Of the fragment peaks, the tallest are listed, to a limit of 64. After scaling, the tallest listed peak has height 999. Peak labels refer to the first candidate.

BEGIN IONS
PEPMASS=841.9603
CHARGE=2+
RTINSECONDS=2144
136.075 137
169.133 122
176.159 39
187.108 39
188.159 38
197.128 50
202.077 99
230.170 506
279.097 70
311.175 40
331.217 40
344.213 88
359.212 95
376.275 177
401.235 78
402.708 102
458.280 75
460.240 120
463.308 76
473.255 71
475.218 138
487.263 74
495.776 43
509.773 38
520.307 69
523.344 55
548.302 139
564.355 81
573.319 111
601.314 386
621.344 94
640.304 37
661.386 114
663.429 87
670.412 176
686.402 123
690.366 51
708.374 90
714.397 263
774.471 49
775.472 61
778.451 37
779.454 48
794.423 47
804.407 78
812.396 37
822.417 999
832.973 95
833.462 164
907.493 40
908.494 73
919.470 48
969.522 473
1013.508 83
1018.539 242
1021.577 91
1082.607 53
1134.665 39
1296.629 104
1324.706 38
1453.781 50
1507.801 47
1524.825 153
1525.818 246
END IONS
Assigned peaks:
230.170 → intact tag
331.217 → a1
359.212 → b1
376.275 → y1
473.255 → b2
523.344 → y2
573.319 → a3
601.314 → b3
670.412 → y3
686.402 → a4
714.397 → b4
794.423 → b5-NH3
969.522 → y6
1013.508 → b7
1082.607 → y7
1324.706 → y9
Top hit: [TMT6plex]-ENQIPSDFFK[TMT6plex] 99%
Modifications: a TMT 6/10/11-plex tag on the N-terminus and a TMT 6/10/11-plex tag on K10 | Explained intensity: 35% | Bond coverage: 7 of 9 | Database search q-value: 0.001 | Observed mass: 1681.906 Da

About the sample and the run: Sample origin: Chryseobacterium sp. P567. The sample: strain: WX1; material: cells; time: 24 h; medium: doxycycline degradation medium. Digestion was done with trypsin. Fragmentation by HCD; spectra measured on Orbitrap Exploris 480.